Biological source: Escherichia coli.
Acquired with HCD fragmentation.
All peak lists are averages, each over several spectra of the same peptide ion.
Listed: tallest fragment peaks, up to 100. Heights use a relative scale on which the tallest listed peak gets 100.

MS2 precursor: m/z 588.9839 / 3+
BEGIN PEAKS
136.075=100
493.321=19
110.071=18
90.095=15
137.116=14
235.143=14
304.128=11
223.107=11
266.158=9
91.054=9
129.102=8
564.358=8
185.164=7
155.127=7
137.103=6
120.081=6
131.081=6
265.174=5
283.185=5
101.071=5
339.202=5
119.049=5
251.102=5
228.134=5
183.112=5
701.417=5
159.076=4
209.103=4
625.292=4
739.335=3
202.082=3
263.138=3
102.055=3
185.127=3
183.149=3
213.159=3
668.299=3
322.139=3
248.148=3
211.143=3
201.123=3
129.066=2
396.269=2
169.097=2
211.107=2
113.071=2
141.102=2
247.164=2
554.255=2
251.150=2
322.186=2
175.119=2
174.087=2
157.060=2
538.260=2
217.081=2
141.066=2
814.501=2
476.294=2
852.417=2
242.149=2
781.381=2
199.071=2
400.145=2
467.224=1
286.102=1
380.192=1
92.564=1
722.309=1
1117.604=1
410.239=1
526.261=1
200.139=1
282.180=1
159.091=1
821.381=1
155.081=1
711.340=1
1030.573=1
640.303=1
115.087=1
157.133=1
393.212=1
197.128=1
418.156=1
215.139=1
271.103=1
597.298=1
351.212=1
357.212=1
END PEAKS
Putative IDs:
- ASYVLNSSELHAPLQK(+8.01), 99%
Elemental formula: C72[13C]6H125N19[15N]2O25 | Theoretical neutral mass: 1763.9297 Da | Explained intensity: 74% | Cleavages seen: 11 of 15 | Source protein: D-alanyl-D-alanine carboxypeptidase DacA (dacA, P0AEB2) | Position in protein: 339-354 | Taxon: Escherichia coli | Residues whose order the peaks leave open: A1-S2, V4-N6, S8-E9
Fragment matches:
101.071 → Q immonium
102.055 → E immonium
110.071 → H immonium
131.081 → a2+
136.075 → Y immonium
137.116 → y1-H2O+
141.066 → b2-H2O+
141.102 → internal AP-CO
155.127 → y1+
159.076 → b2+
169.097 → internal AP
174.087 → internal NS-CO
183.149 → internal PL-CO
185.164 → internal VL-CO
199.071 → internal SE-H2O
200.139 → internal LN-CO
202.082 → internal NS
209.103 → internal HA
211.143 → internal PL
213.159 → internal VL
217.081 → internal SE
223.107 → internal SY-CO
228.134 → internal LN
235.143 → internal YV-CO
242.149 → internal LQ
247.164 → y4++
251.102 → internal SY
251.150 → internal LH
263.138 → internal YV
265.174 → y2-H2O+
266.158 → y2-NH3+
282.180 → internal APL
283.185 → y2+
304.128 → b3-H2O+
322.139 → b3+
322.186 → internal LHA
339.202 → internal PLQ
351.212 → y6++
380.192 → internal ELH
396.269 → y3+
410.239 → internal APLQ
418.156 → internal NSSE
467.224 → internal SELH
476.294 → y4-NH3+
493.321 → y4+
564.358 → y5+
701.417 → y6+
814.501 → y7+
1030.573 → y9+
1117.604 → y10+